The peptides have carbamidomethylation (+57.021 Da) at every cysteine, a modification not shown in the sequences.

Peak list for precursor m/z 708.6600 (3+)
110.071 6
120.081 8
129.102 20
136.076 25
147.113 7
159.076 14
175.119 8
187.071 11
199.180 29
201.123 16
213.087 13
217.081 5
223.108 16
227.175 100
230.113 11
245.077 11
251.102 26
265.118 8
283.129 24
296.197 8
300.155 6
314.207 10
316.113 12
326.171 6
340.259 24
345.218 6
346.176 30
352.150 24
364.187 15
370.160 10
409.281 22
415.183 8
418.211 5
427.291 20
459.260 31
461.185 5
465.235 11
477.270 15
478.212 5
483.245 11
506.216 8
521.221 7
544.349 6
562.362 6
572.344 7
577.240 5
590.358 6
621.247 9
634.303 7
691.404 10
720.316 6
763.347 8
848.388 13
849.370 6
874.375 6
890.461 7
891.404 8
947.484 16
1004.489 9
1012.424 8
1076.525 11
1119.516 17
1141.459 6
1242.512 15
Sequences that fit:
* EDALPDLKTEYEVDSEDR (99%)
Formula: C89H138N22O38
Monoisotopic mass: 2122.9542 Da
Explained intensity: 19%
Cleavages seen: 10 of 17
Organism: Bos taurus
Stretches of unproven order: E1-D2, P5-K8, Y11-E12, S15-D17
Explained peaks:
  136.076 immonium Y
  175.119 y1
  217.081 a2
  245.077 b2
  316.113 b3
  352.150 y6-17(2+)
  483.245 b9-18(2+)
  506.216 y4
  621.247 y5
  720.316 y6
  848.388 y14(2+)
  1012.424 y8
  1141.459 y9
  1242.512 y10

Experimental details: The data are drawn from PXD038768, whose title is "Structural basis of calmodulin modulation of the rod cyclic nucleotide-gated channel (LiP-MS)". Taxonomy: Bos taurus. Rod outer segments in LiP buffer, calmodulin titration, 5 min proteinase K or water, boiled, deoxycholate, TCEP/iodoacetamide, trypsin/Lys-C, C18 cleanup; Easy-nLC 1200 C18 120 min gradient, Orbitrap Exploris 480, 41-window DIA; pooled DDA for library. Sample details: material: rod outer segment membranes. The protein sample was treated with trypsin for digestion. The measurements used Orbitrap Exploris 480 as the mass spectrometer and HCD for fragmentation.